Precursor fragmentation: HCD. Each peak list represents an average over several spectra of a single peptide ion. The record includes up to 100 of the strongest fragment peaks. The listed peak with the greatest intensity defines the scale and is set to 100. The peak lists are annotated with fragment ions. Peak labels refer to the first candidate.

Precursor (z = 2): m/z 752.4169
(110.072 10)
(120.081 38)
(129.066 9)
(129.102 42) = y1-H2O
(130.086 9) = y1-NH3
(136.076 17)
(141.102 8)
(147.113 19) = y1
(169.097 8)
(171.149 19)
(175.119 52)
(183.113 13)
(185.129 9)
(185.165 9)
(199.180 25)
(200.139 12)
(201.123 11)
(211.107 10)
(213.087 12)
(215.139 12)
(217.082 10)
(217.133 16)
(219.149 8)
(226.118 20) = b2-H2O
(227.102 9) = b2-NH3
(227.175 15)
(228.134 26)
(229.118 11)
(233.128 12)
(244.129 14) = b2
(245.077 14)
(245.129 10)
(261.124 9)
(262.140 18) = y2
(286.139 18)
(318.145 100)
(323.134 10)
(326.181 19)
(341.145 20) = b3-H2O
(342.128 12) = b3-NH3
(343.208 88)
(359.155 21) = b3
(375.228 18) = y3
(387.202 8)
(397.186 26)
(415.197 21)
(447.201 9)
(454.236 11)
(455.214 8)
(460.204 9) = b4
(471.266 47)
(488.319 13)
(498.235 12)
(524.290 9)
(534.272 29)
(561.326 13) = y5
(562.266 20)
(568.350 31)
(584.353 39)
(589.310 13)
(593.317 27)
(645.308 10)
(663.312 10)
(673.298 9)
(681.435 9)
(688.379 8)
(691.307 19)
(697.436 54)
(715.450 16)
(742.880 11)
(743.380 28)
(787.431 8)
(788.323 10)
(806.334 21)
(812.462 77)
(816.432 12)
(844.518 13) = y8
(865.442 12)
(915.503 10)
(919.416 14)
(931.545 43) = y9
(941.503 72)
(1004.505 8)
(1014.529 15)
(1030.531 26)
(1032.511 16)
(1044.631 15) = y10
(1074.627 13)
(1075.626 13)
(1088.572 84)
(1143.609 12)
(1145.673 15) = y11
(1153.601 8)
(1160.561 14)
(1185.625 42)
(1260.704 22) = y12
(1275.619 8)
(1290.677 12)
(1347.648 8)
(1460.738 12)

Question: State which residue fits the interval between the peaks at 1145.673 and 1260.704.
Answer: A difference of 115.031 is observed; it matches aspartate (D), residue mass 115.027.

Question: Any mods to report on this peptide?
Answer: Nope.

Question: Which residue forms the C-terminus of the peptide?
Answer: Lysine (K)

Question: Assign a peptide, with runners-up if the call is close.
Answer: DKDTISGLISVIDK (confidence 99%)

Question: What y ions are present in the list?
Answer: y1, y2, y3, y5, y8, y9, y10, y11 and y12.

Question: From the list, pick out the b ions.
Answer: b2, b3 and b4.

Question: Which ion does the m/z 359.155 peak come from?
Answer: m/z 359.155 is assigned as b3, that is, the first 3 residues (DKD), charge 1+.